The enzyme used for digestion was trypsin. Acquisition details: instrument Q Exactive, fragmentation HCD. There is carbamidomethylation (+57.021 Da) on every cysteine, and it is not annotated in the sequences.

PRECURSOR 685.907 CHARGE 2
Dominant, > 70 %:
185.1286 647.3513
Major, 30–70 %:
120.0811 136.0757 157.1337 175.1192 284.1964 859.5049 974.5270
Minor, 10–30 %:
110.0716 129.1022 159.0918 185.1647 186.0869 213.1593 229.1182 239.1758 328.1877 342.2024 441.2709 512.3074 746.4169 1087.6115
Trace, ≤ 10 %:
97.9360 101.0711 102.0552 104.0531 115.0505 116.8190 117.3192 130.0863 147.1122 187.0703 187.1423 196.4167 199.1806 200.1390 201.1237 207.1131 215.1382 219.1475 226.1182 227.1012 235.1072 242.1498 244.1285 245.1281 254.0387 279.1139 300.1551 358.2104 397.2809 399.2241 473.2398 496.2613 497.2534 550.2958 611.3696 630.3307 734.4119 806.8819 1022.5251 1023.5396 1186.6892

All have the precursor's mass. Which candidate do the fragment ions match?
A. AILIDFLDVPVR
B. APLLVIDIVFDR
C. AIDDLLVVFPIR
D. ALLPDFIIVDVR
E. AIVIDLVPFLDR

(E)

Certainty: confident
Peak identities: 175.12 -> y1; 550.30 -> y4; 647.35 -> y5; 746.42 -> y6; 859.50 -> y7; 974.53 -> y8; 1087.61 -> y9; 1186.69 -> y10; 185.13 -> b2; 284.20 -> b3; 397.28 -> b4; 512.31 -> b5; 630.33 -> y5-17; 157.13 -> a2; 185.16 -> internal IV-28; 201.12 -> internal ID-28; 213.16 -> internal IV; 229.12 -> internal ID; 245.13 -> internal PF; 328.19 -> internal VID; 342.20 -> internal IDL; 358.21 -> internal PFL; 441.27 -> internal IVID; 473.24 -> internal PFLD; 120.08 -> immonium F